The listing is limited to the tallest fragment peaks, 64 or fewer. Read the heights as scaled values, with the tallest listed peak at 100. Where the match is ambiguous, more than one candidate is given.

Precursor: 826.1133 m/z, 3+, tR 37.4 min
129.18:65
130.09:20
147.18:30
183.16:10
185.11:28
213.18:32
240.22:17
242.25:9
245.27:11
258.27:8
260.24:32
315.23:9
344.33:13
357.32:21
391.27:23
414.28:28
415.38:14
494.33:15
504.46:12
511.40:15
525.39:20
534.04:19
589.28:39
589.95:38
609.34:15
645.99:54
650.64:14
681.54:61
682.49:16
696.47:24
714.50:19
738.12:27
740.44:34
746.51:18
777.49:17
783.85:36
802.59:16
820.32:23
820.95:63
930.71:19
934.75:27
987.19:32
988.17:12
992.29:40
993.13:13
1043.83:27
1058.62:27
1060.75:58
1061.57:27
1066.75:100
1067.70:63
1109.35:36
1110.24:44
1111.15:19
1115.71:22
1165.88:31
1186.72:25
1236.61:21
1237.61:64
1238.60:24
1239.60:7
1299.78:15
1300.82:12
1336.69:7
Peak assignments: 147.18 is y1, 260.24 is y2, 391.27 is y3, 504.46 is y4, 746.51 is y6, 1115.71 is y9, 1186.72 is y10, 1299.78 is y11, 650.64 is y11++, 714.50 is y12++, 934.75 is y16++, 992.29 is y17++, 1060.75 is y18++, 1110.24 is y19++, 740.44 is y19+++, 783.85 is y20+++, 258.27 is b2, 357.32 is b3, 494.33 is b4, 609.34 is b5, 696.47 is b6, 525.39 is b9++, 589.28 is b10++, 645.99 is b11++, 681.54 is b12++, 738.12 is b13++, 930.71 is b16++, 987.19 is b17++, 1043.83 is b18++, 1109.35 is b19++, 1165.88 is b20++, 129.18 is y1-H2O, 242.25 is y2-H2O, 240.22 is b2-H2O, 777.49 is b20+++ or y20-H2O+++, 820.32 is p-H2O+++, 1300.82 is y11 13C
Peptide: KEVHDSESHQLALQKEILMLK, secure, 99%
Precursor error: +1.0 ppm
Backbone bonds with an ion: 17 of 20
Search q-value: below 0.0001
Protein match: Serine/threonine-protein kinase MRCK beta (CDC42BPB, Q9Y5S2)
Residues: 717-737
Observed mass: 2475.318 Da
Order not fixed by the main ion series: E7-H9, Q14-K15

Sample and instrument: Derived from Homo sapiens. Conditions of this sample: strain: HEK; material: cell lysate; extract: GFP-Trap immunoprecipitation, on-bead trypsin/LysC digest; time: 2 days after transfection. The digestion used trypsin. MS2 spectra: HCD, acquired on Orbitrap Fusion. Expect fragment mass errors of up to 0.5 m/z.